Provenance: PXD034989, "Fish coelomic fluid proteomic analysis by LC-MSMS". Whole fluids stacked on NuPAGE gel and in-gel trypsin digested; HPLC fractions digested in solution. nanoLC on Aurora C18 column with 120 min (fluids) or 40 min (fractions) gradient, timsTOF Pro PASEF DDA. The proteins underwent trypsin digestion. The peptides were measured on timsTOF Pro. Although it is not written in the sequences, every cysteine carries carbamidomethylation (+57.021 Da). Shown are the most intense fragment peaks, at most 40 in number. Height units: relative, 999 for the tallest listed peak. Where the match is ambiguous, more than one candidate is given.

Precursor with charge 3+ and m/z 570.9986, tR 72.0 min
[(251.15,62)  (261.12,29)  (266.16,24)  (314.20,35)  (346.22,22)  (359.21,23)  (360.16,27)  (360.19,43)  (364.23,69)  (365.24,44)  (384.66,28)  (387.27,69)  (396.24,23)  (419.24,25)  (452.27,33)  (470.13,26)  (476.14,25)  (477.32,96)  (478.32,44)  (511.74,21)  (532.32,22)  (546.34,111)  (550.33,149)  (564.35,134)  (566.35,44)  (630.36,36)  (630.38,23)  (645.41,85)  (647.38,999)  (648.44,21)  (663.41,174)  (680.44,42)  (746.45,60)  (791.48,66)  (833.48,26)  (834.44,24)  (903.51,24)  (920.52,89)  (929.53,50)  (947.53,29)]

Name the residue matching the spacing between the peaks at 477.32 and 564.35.
Subtraction gives 87.03, which matches the residue mass of serine (S) (87.03).

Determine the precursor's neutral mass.
Take the m/z, subtract 1.00728, multiply what remains by 3, and you get 1709.974 Da.

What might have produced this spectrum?
IHLLSVQSSVPYVLR
Conf.: confident
Also possible: none found

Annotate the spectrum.
251.15: b2
261.12: int PY
314.20: int LLS
346.22: b3-H2O
364.23: b3
387.27: y3
396.24: b7^2
477.32: b4
546.34: b5-H2O
550.33: y4
564.35: b5
630.36: y5-NH3
645.41: b6-H2O
647.38: y5
663.41: b6
746.45: y6
791.48: b7
833.48: y7
920.52: y8
947.53: b9-H2O

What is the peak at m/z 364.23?
The annotation at m/z 364.23 is b3, which stands for the first 3 residues (IHL), charge 1+.

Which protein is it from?
Fibrinogen gamma chain-like (LOC113108508, A0A6P6Q5K3, Carassius auratus), residues 254 to 268 (shared; other genes: 7).

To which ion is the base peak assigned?
m/z 647.38 is labelled y5, which refers to the last 5 residues (PYVLR), charge 1+.

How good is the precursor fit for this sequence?
We calculate m/z 571.0016, so the error is -5.2 ppm.